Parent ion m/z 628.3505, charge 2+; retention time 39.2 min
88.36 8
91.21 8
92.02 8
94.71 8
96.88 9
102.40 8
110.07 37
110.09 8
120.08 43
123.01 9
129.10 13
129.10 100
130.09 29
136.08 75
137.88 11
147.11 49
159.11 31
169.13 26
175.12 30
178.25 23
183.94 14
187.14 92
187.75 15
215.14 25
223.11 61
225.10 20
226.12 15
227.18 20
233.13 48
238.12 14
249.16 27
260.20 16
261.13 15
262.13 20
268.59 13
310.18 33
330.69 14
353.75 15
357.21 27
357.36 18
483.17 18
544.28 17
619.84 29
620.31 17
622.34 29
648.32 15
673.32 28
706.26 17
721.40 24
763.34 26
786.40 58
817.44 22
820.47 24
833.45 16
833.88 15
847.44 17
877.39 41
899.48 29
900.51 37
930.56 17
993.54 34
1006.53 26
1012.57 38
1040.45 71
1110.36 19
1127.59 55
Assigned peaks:
147.11 → y1 +K
310.18 → y2 +Y
544.28 → y4 +SF
673.32 → y5 +E
786.40 → y6 +I
899.48 → y7 +L
1012.57 → y8 +L
1127.59 → y9 +D
357.21 → b3 +KDL
129.10 → y1-H2O
130.09 → y1-NH3
226.12 → b2-H2O
619.84 → precursor-NH3²⁺
120.08 → immonium F
136.08 → immonium Y
Candidates:
- KDLLIESFYK, probability 99%
Chemical formula: C60H94N12O17
Calculated mass: 1254.6860 Da
Bonds covered: 8 of 9
Neutral mass: 1254.686 Da
Cleavage: one end was not made by the enzyme
Residues whose order the peaks leave open: S7-F8

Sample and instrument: This sample is of Prevotella intermedia ATCC 25611 = DSM 20706 origin. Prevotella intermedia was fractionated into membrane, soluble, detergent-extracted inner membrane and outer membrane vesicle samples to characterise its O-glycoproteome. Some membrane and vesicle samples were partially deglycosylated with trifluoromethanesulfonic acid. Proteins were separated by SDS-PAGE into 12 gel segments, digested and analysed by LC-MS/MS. Peptides were produced with trypsin as the protease. Instrument used: Orbitrap Fusion Lumos.